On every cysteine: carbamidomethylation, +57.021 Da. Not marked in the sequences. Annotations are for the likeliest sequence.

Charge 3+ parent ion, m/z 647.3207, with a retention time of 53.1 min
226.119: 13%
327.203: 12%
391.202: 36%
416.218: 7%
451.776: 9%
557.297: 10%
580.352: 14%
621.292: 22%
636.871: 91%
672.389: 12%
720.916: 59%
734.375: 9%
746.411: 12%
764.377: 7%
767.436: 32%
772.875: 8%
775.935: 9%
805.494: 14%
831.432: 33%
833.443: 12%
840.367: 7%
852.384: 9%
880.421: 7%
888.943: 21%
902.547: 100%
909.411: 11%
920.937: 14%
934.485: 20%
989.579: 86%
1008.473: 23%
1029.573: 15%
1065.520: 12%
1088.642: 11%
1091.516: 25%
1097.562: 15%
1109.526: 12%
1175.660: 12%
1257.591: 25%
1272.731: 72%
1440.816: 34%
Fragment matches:
y3 391.202
y5 621.292
y6 734.375
y7 831.432
y7^2+ 416.218
y17^2+ 920.937
b8 880.421
b10 1008.473
b11 1109.526
y3-CH4SO 327.203
y5-CH4SO 557.297
y7-CH4SO 767.436
y17-CH4SO^2+ 888.943
b11-H2O 1091.516
Ranked matches:
1. VGIEQTHDAGTPITEPM[+15.9949]K	strong
Mods: oxidation on M17
Formula: C82H134N22O30S
Share of listed intensity explained: 28%
Protein: Superoxide dismutase (BN1205_101410, A0A0F7V5R2)
Protein positions: 138-155
Measured neutral mass: 1938.940 Da
Residues whose order the peaks leave open: G2-D8, A9-G10, T14-E15, P16-K18
Probable second peptide in the scan: SSVPQPAPSVSPPKPAPAPK (3+), giving y8 805.494, y9 902.547, y10 989.579, y11 1088.642, y13 1272.731, y15 1440.816

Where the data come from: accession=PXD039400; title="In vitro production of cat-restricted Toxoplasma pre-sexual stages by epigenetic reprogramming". The study covers Homo sapiens and Toxoplasma gondii RH. Experimental condition: strain: RH AP2XII-1 mAID / AP2XI-2 mAID; material: infected human foreskin fibroblast cells; genotype: AP2XII-1 and AP2XI-2 conditional double knockdown (auxin-inducible degron); treatment: indole-3-acetic acid (AP2 depletion); time: 48 h; medium: DMEM with 10% fetal bovine serum. Proteolysis was carried out with trypsin. Measured on Q Exactive HF.